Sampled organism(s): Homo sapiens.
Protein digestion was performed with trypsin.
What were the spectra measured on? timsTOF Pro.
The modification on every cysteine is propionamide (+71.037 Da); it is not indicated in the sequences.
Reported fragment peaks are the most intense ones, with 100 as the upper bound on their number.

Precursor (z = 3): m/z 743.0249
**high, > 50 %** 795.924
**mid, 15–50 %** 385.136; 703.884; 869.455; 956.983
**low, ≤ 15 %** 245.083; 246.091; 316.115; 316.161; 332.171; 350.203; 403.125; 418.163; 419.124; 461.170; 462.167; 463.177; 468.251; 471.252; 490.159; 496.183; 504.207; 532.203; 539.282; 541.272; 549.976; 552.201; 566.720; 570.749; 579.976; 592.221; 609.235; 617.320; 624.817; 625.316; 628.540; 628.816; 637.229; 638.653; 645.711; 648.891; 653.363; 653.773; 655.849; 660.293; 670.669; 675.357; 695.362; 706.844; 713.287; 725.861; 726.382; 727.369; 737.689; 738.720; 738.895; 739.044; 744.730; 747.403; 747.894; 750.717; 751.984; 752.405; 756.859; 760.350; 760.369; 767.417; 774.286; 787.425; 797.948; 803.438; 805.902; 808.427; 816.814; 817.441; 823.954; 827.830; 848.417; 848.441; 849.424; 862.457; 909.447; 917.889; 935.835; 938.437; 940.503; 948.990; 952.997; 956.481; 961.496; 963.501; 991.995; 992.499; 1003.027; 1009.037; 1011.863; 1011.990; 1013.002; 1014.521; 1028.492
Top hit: DEACFPSPGAGALHWELLSR
Match probability: 0.90
Modifications: only the fixed ones; Molecular formula: C99H147N27O30S; Intensity explained: 39%; Bonds covered: 8 of 19; Source protein: Adenylate cyclase type 9 (ADCY9, O60503); Residues: 265-284; Species: Homo sapiens; Measured neutral mass: 2226.053 Da; Order taken from the database: D1-E2, P8-L13, W15-R20
Interpreted peaks:
y6	803.438
y7	940.503
y13++	703.884
y14++	747.403
y15++	795.924
y16++	869.455
y17++	956.481
y18++	991.995
b3	316.115
b4	490.159
b5	637.229
y13-NH3++	695.362
y14-NH3++	738.895
a4	462.167
a5	609.235
y17++ isotope	956.983
y18++ isotope	992.499